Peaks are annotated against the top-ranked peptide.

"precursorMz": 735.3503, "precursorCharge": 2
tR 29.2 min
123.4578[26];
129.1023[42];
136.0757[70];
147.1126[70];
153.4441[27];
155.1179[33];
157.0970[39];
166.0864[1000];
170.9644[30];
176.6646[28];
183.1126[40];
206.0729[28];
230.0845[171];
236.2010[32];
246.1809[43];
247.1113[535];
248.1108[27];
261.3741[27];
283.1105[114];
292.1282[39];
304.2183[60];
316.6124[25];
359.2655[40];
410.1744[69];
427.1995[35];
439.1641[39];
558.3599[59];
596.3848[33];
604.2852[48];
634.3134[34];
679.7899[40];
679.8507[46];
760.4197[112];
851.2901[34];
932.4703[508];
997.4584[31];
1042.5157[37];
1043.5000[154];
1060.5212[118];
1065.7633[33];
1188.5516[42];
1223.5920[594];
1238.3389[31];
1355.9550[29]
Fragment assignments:
y1 +K	147.11
y2 +V	246.18
y3 +L	359.27
y5 +AQ	558.36
y7 +SD	760.42
y9 +GD	932.47
y10 +Q	1060.52
y11 +Y	1223.59
b2 +VM(+15.99)	247.11
b3 +Y	410.17
y1-H2O	129.10
y10-H2O	1042.52
y10-NH3	1043.50
b2-CH4SO	183.11
int. YQ	292.13
int. M(+15.99)YQ	439.16
Imm-Y	136.08
Top candidate: VM(+15.99)YQGDSDAQLVK
ID confidence: very high
Mods: oxidation on M2 | Molecular formula: C62H100N16O23S | Calculated monoisotopic mass: 1468.6868 Da | Mass error: -0.5 ppm | Bond coverage: 8 of 12 | Order not fixed by the main ion series: V1-M2, G5-D6, S7-D8, A9-Q10

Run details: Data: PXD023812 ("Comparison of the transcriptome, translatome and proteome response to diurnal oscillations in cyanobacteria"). The sample was taken from Synechocystis sp. PCC 6803 substr. GT-I. The sample: strain: PCC 6803 substrain GT-I; material: cells; medium: BG-11; setting: turbidostat photobioreactor, artificial day-night light regime, 7% CO2. Digestion protease: trypsin. Mass spectrometer Q Exactive HF, fragmentation HCD.